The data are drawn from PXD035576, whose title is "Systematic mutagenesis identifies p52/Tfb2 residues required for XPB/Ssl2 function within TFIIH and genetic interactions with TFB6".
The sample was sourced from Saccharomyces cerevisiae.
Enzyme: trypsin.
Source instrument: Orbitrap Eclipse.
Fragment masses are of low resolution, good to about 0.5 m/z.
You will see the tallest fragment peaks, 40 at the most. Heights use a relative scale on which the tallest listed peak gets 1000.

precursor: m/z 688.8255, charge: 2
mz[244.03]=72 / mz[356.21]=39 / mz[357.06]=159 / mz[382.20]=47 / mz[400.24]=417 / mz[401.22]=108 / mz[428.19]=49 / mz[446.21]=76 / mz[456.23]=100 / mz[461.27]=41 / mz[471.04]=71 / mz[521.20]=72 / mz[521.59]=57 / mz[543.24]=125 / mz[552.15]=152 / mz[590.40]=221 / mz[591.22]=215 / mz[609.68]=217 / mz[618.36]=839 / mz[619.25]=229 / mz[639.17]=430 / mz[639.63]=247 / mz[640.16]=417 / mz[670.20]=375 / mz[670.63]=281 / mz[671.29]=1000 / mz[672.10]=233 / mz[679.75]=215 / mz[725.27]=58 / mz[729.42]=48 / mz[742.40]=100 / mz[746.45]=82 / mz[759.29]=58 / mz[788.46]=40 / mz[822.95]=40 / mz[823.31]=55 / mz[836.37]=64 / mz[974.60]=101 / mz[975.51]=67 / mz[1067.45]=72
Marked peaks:
  521.20 y4
  618.36 y5
  746.45 y6
  974.60 y8
  609.68 y10^2
  759.29 b7
  1067.45 b10
  729.42 y6-NH3
  742.40 b7-NH3
  679.75 prec-H2O^2
  619.25 y5 iso1
  975.51 y8 iso1
Likeliest peptide: SADENNKPPNYK, 0.99
Theoretical neutral mass: 1375.6368 Da | Share of listed intensity explained: 29% | Backbone bonds with an ion: 6 of 11 | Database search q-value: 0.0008 | Protein: Cyclin CCL1 (CCL1, P37366) | Position in protein: 30-41